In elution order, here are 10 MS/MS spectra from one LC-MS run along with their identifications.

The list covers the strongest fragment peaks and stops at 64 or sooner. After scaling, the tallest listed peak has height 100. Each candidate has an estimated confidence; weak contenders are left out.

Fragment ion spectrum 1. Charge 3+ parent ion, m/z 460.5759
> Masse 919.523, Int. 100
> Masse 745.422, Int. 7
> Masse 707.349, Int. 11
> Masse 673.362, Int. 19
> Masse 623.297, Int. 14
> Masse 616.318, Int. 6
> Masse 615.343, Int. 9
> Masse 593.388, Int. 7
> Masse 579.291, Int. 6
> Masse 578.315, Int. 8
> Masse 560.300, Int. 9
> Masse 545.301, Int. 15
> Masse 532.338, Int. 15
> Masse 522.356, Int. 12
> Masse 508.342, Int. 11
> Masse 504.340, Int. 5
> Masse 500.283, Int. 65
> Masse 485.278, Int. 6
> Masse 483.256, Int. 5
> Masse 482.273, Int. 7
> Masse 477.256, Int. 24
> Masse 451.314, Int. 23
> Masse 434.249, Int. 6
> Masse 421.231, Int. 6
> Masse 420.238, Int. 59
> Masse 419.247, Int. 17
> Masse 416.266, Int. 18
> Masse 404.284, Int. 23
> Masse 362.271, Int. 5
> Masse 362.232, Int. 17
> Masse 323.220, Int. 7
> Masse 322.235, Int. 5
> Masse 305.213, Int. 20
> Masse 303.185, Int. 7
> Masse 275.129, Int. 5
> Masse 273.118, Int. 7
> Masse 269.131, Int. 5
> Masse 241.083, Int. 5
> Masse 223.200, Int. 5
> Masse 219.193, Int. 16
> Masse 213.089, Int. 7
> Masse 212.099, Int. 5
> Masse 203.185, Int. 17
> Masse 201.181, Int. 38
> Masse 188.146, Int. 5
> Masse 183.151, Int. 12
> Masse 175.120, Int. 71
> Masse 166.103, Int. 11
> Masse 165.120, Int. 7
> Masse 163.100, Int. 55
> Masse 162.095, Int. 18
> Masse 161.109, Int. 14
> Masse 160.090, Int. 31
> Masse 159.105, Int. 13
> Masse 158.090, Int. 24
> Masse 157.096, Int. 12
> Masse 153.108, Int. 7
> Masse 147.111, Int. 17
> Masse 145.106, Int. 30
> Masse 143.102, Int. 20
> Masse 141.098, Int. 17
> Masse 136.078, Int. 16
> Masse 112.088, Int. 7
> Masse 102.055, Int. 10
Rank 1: (itraq8)-GDTEQEIQR
Certainty: near certain, 99%
Assigned peaks:
Imm-E: 102.06
Imm-R-NH3: 112.09
y1-NH3: 158.09
y1: 175.12
intact tag: 305.21
b1: 362.23
y3: 416.27
b2: 477.26
y4: 545.30
b3-H2O: 560.30
b3: 578.32
y5: 673.36
b4: 707.35

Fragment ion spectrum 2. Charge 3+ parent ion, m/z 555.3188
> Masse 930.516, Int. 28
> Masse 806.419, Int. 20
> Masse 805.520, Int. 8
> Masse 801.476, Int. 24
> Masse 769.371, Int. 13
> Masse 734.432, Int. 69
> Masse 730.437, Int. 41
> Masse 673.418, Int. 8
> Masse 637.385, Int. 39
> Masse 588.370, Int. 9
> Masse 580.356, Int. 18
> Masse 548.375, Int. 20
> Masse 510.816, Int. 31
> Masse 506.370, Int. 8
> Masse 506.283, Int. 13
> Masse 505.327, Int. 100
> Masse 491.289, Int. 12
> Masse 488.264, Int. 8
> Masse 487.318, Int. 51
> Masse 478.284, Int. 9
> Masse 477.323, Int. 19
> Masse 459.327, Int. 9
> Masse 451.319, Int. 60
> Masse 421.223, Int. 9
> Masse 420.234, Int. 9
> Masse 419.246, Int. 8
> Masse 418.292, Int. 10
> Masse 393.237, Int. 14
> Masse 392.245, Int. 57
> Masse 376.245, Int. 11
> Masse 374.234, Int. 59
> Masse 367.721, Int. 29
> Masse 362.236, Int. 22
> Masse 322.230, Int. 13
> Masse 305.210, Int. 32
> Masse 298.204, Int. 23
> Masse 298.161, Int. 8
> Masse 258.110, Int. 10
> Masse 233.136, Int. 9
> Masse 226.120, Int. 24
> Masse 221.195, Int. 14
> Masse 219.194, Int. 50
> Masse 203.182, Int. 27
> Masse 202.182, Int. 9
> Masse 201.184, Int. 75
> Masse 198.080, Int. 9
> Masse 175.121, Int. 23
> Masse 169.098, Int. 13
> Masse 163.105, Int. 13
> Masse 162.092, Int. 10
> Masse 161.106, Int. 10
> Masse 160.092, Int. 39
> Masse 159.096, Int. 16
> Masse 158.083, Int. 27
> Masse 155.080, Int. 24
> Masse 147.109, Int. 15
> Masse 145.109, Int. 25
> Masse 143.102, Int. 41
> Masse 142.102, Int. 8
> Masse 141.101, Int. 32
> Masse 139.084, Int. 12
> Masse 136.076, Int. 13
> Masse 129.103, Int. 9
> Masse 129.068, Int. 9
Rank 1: (itraq8)-SIPAGAEPGEK(itraq8)
Certainty: near certain, 99%
Assigned peaks:
int(PAG): 226.12
int(GAE): 258.11
intact tag: 305.21
y4^2: 367.72
b1: 392.25
y1: 451.32
b2-H2O: 487.32
b2: 505.33
y2: 580.36
y3: 637.39
b4: 673.42
b5: 730.44
y4: 734.43
b6: 801.48
b7: 930.52

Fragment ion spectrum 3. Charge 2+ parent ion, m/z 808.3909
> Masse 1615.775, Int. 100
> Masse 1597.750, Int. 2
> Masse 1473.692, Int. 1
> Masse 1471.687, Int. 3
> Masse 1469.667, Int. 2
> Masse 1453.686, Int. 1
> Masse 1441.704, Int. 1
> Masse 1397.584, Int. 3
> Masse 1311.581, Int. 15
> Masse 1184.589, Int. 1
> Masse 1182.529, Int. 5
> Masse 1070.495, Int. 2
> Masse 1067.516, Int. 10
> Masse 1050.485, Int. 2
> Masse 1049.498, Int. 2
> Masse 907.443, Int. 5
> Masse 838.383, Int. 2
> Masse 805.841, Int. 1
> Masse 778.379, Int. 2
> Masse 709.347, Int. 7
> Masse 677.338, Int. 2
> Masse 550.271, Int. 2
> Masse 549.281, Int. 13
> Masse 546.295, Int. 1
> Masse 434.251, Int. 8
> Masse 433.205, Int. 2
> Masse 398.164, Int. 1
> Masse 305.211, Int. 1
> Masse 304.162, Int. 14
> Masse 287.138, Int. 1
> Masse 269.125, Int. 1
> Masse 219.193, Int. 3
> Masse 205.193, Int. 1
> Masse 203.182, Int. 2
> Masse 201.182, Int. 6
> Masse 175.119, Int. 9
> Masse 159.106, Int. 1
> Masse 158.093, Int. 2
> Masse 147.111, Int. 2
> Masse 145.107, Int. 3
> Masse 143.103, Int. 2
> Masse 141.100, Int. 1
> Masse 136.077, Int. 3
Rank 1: (itraq8)-EDQTEYLEER
Certainty: near certain, 99%
Assigned peaks:
Imm-Y: 136.08
y1-NH3: 158.09
y1: 175.12
y2-NH3: 287.14
y2: 304.16
intact tag: 305.21
y3: 433.21
b1: 434.25
y4: 546.30
b2: 549.28
b3: 677.34
y5: 709.35
b4: 778.38
y6: 838.38
b5: 907.44
y8-H2O: 1049.50
y8-NH3: 1050.49
y8: 1067.52
b6: 1070.50
y9: 1182.53
precursor: 1615.78

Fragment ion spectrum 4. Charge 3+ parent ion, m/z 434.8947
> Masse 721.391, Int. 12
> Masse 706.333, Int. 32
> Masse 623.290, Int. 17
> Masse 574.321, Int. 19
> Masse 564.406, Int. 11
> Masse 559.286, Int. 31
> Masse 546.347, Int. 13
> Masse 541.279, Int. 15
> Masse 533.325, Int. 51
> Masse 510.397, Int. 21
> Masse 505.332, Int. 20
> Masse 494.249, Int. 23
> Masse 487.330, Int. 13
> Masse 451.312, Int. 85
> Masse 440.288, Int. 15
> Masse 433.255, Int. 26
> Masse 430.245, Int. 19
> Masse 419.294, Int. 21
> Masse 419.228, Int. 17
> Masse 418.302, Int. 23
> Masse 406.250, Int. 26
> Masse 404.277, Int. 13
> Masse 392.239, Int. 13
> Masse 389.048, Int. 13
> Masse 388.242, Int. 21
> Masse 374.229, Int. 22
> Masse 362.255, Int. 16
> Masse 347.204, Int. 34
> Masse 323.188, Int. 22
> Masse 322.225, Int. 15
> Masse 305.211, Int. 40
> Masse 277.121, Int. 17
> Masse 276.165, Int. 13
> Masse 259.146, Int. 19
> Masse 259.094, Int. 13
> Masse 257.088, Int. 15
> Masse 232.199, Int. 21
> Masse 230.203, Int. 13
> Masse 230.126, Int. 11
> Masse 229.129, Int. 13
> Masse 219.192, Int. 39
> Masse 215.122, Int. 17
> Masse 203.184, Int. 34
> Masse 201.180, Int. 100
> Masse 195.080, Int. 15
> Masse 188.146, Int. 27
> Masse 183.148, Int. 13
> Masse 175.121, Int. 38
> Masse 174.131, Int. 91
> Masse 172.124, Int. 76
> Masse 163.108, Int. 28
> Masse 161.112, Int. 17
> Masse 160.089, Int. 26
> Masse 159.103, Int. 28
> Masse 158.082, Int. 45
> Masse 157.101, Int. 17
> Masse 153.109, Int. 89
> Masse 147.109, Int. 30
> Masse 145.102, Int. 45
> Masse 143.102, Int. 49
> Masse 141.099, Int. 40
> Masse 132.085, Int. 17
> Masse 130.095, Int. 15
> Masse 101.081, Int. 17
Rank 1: (itraq8)-EVFEM(ox)ATR
Certainty: very likely, 90%
Assigned peaks:
y1: 175.12
y2: 276.17
intact tag: 305.21
y3: 347.20
y4-CH4SO: 430.25
a2: 505.33
b2: 533.33
y5-CH4SO: 559.29
y5: 623.29

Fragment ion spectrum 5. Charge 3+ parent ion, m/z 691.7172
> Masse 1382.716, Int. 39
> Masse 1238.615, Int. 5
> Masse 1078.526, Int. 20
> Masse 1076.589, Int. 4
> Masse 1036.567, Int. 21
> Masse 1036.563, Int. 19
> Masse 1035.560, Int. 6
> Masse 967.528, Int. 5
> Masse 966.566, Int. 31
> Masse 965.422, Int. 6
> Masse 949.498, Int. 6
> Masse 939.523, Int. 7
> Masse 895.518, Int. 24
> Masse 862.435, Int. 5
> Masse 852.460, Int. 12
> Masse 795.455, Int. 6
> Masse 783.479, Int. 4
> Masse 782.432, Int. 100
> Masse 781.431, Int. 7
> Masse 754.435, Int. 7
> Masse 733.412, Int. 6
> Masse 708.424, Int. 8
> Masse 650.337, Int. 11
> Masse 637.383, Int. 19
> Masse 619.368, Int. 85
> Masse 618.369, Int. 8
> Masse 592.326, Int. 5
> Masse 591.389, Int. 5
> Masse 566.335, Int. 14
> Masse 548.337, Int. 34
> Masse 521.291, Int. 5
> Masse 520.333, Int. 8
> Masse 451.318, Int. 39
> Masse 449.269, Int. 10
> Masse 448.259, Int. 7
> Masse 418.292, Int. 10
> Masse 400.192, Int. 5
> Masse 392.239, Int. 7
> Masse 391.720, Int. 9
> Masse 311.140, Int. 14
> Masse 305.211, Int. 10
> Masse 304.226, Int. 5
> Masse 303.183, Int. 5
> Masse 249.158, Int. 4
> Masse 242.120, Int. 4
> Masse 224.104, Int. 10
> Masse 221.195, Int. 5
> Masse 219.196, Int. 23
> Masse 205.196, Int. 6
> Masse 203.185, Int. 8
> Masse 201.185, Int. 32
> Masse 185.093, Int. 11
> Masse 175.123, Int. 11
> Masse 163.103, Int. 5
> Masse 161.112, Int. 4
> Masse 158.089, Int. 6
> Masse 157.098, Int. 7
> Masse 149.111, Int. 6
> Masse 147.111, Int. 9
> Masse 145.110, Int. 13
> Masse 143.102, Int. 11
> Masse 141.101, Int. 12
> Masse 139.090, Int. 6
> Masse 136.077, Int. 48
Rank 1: (itraq8)-SGVAYIAAPSGSAADK(itraq8)
Certainty: near certain, 99%
Assigned peaks:
Imm-Y: 136.08
int(GV): 157.10
int(PS): 185.09
intact tag: 305.21
b1: 392.24
b2: 449.27
y1: 451.32
a3: 520.33
b3: 548.34
y2: 566.34
b4: 619.37
y3: 637.38
y4: 708.42
a5: 754.44
b5: 782.43
y5: 795.46
y6: 852.46
b6: 895.52
y7: 939.52
b7: 966.57
y8: 1036.56

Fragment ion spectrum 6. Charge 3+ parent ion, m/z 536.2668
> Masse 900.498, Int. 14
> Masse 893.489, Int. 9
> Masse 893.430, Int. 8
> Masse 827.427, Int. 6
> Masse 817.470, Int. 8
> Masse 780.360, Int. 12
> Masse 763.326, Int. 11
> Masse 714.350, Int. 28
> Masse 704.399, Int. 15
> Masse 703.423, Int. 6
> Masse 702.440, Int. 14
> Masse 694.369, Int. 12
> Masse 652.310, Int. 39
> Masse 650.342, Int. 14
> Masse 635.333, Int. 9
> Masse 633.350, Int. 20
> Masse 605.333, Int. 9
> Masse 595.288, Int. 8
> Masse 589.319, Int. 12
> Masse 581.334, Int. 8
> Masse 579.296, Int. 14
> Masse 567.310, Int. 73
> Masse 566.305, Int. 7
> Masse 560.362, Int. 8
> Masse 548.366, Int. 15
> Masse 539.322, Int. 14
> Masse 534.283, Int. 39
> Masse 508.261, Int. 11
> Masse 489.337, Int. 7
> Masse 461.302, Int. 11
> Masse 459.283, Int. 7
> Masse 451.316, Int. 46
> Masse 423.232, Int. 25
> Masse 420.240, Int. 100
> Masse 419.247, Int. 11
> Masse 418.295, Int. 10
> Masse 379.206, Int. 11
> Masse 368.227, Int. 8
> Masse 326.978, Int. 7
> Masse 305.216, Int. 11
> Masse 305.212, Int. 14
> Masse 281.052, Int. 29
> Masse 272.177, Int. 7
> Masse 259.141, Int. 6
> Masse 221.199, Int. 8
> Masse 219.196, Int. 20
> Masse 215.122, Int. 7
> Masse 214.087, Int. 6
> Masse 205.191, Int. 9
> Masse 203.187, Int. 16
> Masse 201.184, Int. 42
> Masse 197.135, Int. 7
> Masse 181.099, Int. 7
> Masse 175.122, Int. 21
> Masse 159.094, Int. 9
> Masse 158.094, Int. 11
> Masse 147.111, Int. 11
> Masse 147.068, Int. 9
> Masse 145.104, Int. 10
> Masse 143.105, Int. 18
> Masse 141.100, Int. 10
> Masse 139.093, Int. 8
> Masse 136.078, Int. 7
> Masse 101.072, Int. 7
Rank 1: (itraq8)-DFM(ox)IQGGDFTR
Certainty: near certain, 99%
Assigned peaks:
Imm-Q: 101.07
y1-NH3: 158.09
y1: 175.12
y2-NH3: 259.14
intact tag: 305.22
b1: 420.24
y3: 423.23
a2: 539.32
b2: 567.31
y5: 595.29
y6: 652.31
b3: 714.35
y7-NH3: 763.33
y7: 780.36
b4: 827.43

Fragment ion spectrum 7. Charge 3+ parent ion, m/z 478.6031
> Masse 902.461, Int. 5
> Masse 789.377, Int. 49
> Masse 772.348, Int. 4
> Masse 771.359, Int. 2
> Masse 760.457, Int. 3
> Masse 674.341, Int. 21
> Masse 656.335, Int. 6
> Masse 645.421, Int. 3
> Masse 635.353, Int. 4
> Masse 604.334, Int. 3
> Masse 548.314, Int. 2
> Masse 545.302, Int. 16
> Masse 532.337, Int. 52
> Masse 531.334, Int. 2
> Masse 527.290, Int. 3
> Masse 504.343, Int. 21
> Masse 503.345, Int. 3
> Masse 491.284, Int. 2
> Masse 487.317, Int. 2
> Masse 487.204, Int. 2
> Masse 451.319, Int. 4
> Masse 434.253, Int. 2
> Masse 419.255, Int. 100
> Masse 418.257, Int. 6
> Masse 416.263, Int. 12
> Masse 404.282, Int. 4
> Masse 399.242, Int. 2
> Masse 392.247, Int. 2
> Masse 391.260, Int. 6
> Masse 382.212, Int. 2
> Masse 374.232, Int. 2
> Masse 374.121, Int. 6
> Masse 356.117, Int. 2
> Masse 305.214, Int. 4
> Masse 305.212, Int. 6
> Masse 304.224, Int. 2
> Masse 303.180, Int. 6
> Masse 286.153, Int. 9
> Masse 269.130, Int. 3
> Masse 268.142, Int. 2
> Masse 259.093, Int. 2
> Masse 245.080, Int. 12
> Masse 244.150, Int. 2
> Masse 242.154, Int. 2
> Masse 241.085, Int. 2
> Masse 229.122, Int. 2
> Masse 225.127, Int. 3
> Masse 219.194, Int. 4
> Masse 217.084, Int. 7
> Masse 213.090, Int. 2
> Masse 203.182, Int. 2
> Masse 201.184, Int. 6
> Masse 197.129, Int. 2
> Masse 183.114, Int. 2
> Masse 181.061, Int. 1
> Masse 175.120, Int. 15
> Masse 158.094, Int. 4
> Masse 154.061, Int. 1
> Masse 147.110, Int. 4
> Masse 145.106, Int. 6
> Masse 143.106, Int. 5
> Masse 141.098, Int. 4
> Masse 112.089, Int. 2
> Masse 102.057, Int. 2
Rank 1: (itraq8)-NLLDEELQR
Certainty: near certain, 99%
Assigned peaks:
Imm-E: 102.06
Imm-R-NH3: 112.09
y1-NH3: 158.09
y1: 175.12
int(DE-CO): 217.08
int(EE-H2O): 241.09
int(DE): 245.08
int(EE): 259.09
y2-NH3: 286.15
y2: 303.18
intact tag: 305.21
int(DEE): 374.12
a1: 391.26
y3-NH3: 399.24
y3: 416.26
b1: 419.26
int(LDEE): 487.20
a2: 504.34
y4-H2O: 527.29
b2: 532.34
y4: 545.30
b3: 645.42
y5-H2O: 656.34
y5: 674.34
b4: 760.46
y6-H2O: 771.36
y6-NH3: 772.35
y6: 789.38
y7: 902.46

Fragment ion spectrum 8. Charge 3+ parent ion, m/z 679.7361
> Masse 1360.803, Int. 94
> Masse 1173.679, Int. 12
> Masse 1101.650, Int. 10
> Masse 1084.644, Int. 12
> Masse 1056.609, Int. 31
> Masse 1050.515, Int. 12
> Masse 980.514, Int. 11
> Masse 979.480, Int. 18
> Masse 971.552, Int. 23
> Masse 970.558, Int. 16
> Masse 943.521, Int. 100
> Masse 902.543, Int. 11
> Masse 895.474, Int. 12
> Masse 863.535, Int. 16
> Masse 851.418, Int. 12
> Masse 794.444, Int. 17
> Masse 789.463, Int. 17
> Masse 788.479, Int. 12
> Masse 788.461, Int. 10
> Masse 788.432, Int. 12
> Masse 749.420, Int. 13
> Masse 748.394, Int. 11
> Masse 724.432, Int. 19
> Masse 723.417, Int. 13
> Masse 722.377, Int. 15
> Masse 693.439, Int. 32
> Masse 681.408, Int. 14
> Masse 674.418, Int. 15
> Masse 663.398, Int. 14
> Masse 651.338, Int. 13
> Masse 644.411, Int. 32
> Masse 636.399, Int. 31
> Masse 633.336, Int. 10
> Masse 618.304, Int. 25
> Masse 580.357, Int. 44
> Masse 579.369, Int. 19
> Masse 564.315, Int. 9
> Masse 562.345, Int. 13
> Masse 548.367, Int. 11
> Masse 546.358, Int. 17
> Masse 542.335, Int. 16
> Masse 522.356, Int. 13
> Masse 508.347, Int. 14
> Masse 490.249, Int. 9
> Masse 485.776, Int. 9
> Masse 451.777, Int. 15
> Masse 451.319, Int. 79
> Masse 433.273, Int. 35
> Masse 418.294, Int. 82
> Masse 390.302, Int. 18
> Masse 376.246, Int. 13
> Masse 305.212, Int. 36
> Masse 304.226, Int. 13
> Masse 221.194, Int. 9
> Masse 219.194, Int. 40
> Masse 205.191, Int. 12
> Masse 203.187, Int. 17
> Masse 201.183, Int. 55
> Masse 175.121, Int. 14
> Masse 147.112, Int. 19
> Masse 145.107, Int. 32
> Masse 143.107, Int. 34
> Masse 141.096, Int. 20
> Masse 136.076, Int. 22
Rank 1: (itraq8)-QLQNISLAAASGGAK(itraq8)
Certainty: near certain, 99%
Assigned peaks:
intact tag: 305.21
b1: 433.27
y1: 451.32
y2: 522.36
b2: 546.36
y3-NH3: 562.35
y3: 579.37
y4: 636.40
b3: 674.42
y5: 723.42
b4: 788.46
y14-NH3^2: 794.44
b6-H2O: 970.56
b6-NH3: 971.55
b7-NH3: 1084.64
b7: 1101.65

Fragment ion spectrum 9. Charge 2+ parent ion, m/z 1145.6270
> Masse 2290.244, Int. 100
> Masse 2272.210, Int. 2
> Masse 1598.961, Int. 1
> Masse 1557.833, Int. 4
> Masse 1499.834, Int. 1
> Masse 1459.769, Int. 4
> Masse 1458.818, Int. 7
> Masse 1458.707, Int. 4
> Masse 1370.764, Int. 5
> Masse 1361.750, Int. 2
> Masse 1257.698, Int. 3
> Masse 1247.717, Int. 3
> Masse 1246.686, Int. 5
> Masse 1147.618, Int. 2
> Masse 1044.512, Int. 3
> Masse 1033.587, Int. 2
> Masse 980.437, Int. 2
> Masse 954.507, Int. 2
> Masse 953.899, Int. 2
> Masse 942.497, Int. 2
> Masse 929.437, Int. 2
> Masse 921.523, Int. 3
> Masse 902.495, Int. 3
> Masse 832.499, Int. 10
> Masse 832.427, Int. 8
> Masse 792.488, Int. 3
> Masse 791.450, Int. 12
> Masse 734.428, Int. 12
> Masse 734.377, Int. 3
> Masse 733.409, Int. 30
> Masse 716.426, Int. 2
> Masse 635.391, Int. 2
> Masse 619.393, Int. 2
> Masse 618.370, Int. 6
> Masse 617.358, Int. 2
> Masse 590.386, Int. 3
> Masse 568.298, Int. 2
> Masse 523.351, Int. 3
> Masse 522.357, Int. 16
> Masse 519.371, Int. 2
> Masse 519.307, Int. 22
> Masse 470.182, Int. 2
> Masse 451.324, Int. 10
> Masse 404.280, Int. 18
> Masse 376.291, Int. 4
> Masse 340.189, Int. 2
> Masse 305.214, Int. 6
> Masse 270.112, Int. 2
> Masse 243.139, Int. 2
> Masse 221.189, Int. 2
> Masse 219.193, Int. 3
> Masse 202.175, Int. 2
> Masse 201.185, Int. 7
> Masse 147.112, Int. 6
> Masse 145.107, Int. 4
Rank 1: (itraq8)-VDVDVPDVNIEGPDAK(itraq8)
Certainty: near certain, 99%
Assigned peaks:
intact tag: 305.21
a1: 376.29
b1: 404.28
y1: 451.32
b2: 519.31
y2: 522.36
a3: 590.39
b3: 618.37
y4-H2O: 716.43
b4: 733.41
y4: 734.43
y5: 791.45
y6-H2O: 902.50
y7: 1033.59
y8: 1147.62
y9: 1246.69
b10: 1370.76
y12: 1557.83
precursor: 2290.24

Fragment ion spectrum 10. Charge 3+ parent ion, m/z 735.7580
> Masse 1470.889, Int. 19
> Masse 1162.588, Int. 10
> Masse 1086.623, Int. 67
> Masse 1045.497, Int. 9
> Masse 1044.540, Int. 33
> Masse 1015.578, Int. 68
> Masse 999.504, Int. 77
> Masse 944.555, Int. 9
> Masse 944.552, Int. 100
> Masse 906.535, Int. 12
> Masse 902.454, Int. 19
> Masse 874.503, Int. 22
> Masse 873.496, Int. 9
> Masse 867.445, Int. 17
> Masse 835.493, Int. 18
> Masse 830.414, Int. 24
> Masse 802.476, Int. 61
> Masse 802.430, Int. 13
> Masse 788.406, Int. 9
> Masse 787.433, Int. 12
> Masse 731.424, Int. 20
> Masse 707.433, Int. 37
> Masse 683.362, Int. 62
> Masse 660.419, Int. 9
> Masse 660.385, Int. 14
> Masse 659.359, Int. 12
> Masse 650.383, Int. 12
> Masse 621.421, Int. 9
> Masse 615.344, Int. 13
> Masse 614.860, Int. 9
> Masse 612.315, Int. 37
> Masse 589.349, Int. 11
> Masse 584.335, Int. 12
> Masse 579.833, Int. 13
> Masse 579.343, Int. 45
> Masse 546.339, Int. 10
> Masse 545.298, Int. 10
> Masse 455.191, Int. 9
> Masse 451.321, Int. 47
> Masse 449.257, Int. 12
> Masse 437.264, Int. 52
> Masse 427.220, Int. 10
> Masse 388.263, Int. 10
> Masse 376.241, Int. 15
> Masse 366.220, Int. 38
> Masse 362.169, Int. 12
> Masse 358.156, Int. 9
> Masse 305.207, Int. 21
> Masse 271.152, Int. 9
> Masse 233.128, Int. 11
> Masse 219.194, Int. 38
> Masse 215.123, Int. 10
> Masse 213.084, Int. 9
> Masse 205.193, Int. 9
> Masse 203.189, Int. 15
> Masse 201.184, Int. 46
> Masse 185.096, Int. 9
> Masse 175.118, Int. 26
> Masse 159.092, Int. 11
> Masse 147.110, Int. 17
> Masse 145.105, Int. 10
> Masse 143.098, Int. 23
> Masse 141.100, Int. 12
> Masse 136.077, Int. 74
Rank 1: (itraq8)-AAAAAAAAAAAAAAAGAGAGAK(itraq8)
Certainty: near certain, 99%
Assigned peaks:
y1: 451.32
b4: 589.35
y5: 707.43
b6: 731.42
b7: 802.48
y7: 835.49
b8: 873.50
y8: 906.54
b9: 944.55
b10: 1015.58
b11: 1086.62

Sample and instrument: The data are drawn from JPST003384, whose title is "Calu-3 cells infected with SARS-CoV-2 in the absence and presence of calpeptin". The biological material was derived from Homo sapiens. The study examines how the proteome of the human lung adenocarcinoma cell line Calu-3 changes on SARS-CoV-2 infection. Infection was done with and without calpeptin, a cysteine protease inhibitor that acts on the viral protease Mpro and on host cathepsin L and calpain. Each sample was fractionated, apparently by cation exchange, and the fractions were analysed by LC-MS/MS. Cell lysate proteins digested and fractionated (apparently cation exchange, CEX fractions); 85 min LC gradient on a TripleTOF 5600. Sample conditions: strain: Calu-3; material: cells. Proteolytic enzyme: trypsin. Tandem mass spectra were obtained on TripleTOF 5600.